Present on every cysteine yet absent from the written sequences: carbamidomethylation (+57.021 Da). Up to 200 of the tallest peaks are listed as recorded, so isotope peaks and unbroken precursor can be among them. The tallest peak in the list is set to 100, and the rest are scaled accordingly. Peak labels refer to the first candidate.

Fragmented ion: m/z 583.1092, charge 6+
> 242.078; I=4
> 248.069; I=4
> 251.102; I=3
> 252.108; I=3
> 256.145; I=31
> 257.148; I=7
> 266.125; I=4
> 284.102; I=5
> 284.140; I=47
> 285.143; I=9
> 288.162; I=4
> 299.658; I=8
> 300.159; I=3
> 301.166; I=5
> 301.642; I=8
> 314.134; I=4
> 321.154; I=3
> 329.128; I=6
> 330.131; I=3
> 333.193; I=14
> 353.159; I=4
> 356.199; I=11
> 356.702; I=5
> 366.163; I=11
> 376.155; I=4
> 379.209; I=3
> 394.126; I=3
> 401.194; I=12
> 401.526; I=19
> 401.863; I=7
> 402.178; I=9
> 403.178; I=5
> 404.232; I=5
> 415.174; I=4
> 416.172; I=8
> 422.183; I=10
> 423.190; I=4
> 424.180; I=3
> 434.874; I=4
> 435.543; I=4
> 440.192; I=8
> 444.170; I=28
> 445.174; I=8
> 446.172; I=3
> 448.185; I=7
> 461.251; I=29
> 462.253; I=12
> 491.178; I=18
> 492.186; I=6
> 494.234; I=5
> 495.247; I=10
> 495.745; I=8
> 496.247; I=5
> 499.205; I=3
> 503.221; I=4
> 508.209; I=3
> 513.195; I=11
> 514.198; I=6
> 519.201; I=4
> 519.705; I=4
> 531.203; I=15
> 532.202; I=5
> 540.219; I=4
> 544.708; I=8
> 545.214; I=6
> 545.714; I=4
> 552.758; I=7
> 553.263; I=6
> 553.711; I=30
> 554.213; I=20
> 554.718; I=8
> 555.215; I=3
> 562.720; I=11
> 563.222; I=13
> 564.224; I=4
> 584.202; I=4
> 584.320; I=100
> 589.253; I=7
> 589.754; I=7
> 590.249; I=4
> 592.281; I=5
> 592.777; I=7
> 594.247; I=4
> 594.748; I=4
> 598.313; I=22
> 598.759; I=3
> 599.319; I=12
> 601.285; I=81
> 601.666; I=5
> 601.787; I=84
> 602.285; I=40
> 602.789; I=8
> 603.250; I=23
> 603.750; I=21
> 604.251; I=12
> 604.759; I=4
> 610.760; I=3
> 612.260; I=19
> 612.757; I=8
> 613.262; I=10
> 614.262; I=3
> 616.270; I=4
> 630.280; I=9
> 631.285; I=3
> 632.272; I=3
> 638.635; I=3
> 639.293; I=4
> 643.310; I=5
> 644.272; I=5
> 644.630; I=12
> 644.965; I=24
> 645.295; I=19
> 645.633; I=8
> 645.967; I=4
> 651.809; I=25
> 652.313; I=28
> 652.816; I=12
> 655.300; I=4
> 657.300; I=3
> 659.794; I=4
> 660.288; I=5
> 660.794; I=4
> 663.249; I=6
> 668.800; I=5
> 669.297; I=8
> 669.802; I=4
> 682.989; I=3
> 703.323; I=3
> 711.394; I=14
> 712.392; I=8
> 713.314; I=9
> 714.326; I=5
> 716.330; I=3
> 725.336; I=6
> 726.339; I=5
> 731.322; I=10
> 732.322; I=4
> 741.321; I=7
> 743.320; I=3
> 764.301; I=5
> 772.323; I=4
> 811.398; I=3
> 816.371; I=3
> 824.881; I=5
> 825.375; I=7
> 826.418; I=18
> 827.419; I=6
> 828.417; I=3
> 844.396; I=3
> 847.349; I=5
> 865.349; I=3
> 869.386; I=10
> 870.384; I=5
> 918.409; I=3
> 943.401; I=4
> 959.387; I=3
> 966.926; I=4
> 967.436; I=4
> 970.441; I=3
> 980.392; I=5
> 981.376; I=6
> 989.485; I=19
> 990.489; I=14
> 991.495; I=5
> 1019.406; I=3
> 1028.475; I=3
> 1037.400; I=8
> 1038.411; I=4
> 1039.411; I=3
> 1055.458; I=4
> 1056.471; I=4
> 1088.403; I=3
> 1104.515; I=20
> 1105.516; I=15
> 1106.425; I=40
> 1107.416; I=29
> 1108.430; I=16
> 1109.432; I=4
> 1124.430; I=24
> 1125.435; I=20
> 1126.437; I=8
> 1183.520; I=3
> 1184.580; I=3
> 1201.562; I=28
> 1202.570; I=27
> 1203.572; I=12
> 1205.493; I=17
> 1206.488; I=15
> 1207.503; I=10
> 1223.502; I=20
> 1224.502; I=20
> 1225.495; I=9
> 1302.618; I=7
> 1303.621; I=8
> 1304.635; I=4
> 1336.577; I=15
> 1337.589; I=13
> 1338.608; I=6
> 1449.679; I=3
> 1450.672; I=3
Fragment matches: y2 +WK at 333.193; y3 +A at 404.232; y4 +G at 461.251; y5 +H at 598.313; y5++ at 299.658; y6 +L at 711.394; y6++ at 356.199; y7 +D at 826.418; y8 +Y at 989.485; y8++ at 495.247; y9 +D at 1104.515; y9++ at 552.758; y10 +P at 1201.562; y10++ at 601.285; y10+++ at 401.194; y11 +T at 1302.618; y11++ at 651.809; y11+++ at 434.874; y14++ +CSV at 824.881; y16+++ +PW at 644.630; b3 +TYH at 402.178; b4 +T at 503.221; b5 +C at 663.249; b6 +T at 764.301; b7 +T at 865.349; b8 +D at 980.392; b9 +G at 1037.400; b9++ at 519.201; b10 +S at 1124.430; b10++ at 562.720; b11 +V at 1223.502; b11++ at 612.260; b12 +L at 1336.577; b12++ at 668.800; b13 +L at 1449.679; b13++ at 725.336; y10-H2O++ at 592.281; y10-NH3++ at 592.777; y14-NH3++ at 816.371; b7-H2O at 847.349; b7-H2O++ at 424.180; b9-H2O at 1019.406; b10-H2O at 1106.425; b10-H2O++ at 553.711; b11-H2O at 1205.493; b11-H2O++ at 603.250; b12-H2O++ at 659.794; b13-H2O++ at 716.330; int(CS) at 248.069; int(PW-CO) at 256.145; int(HGA) at 266.125; int(PW) at 284.140; int(TPD) at 314.134; int(LHGA) at 379.209; int(DYD) at 394.126; int(PWC) at 444.170; int(CSVT) at 448.185; int(PDYD) at 491.178; int(PWCS) at 531.203; int(PWCSVT) at 731.322; int(PDYDLH) at 741.321; int(PW-CO) M+1 at 257.148; int(PW) M+1 at 285.143; y5++ M+1 at 300.159; y6++ M+1 at 356.702; b3 M+1 at 403.178; int(PWC) M+1 at 445.174; y4 M+1 at 462.253; int(PDYD) M+1 at 492.186; y8++ M+1 at 495.745; y8++ M+2 at 496.247; b9++ M+1 at 519.705; int(PWCS) M+1 at 532.202; y9++ M+1 at 553.263; b10-H2O++ M+1 at 554.213; b10-H2O++ M+2 at 554.718; b10-H2O++ M+3 at 555.215; b10++ M+1 at 563.222; y5 M+1 at 599.319; y10++ M+1 at 601.787; y10++ M+2 at 602.285; y10++ M+3 at 602.789; b11-H2O++ M+1 at 603.750; b11-H2O++ M+2 at 604.251; b11++ M+1 at 612.757; b11++ M+2 at 613.262; y16+++ M+1 at 644.965; y16+++ M+2 at 645.295; y16+++ M+3 at 645.633; y11++ M+1 at 652.313; y11++ M+2 at 652.816; b12++ M+1 at 669.297; b12++ M+2 at 669.802; y6 M+1 at 712.392; int(PWCSVT) M+1 at 732.322; y14++ M+1 at 825.375; y7 M+1 at 827.419; y7 M+2 at 828.417; y8 M+1 at 990.489; y8 M+2 at 991.495; b9 M+1 at 1038.411; b9 M+2 at 1039.411; y9 M+1 at 1105.516; b10 M+1 at 1125.435; b10 M+2 at 1126.437; y10 M+1 at 1202.570; y10 M+2 at 1203.572; b11-H2O M+1 at 1206.488; b11 M+1 at 1224.502; b11 M+2 at 1225.495; y11 M+1 at 1303.621; y11 M+2 at 1304.635; b12 M+1 at 1337.589; b13 M+1 at 1450.672
Matches:
* TYHTCTTDGSVLLIPWCSVTPDYDLHGAWK (confident, 99%)
Chemical formula: C157H229N39O48S2
Calculated monoisotopic mass: 3492.6119 Da
Error: -0.1 ppm
Intensity explained: 72%
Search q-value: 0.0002
Taxon: Equus caballus
Order not shown by the fragments: T1-H3, P15-W16, C17-V19, W29-K30

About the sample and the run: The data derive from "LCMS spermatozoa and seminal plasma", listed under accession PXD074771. Organism: Equus caballus. Paired proteomic comparison of seminal plasma and spermatozoa fractions obtained from the same ejaculates of adult stallions. The aim is to compare abundance-based functional specialization between the two semen compartments. Sample details: material: spermatozoa (semen pellet). The proteins were cleaved with trypsin. Run on Q Exactive HF, fragmented with HCD.